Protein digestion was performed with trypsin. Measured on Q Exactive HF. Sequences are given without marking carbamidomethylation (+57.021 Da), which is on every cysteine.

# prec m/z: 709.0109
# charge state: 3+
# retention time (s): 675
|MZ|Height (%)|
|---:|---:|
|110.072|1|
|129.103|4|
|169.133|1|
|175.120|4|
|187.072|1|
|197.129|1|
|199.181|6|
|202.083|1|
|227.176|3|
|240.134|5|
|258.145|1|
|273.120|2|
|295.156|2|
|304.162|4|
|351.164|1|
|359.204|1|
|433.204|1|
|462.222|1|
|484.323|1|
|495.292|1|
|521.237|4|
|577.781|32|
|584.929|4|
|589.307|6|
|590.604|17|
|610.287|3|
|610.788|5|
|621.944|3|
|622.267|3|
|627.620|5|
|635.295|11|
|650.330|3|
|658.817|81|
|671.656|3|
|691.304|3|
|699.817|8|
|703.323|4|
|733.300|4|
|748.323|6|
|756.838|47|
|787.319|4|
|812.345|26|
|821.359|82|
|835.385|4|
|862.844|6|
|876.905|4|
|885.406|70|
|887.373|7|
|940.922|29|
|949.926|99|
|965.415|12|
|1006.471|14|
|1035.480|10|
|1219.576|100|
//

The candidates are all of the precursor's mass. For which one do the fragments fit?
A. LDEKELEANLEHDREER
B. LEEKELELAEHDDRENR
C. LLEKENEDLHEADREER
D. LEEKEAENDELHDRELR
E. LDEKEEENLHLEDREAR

Option C: LLEKENEDLHEADREER. Matching the b and y ions to the spectrum gives 6 for A, 2 for B, 15 for C, 2 for D and 2 for E.

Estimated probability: 99%
Ions assigned: 175.12 (y1); 304.16 (y2); 433.20 (y3); 589.31 (y4); 295.16 (y4^2); 521.24 (y8^2); 577.78 (y9^2); 635.30 (y10^2); 699.82 (y11^2); 756.84 (y12^2); 821.36 (y13^2); 885.41 (y14^2); 590.60 (y14^3); 949.93 (y15^2); 1006.47 (y16^2); 227.18 (b2); 691.30 (y11-17^2); 748.32 (y12-17^2); 940.92 (y15-18^2); 199.18 (a2); 187.07 (int. AD); 240.13 (int. EK-18); 258.15 (int. EK); 110.07 (H immonium)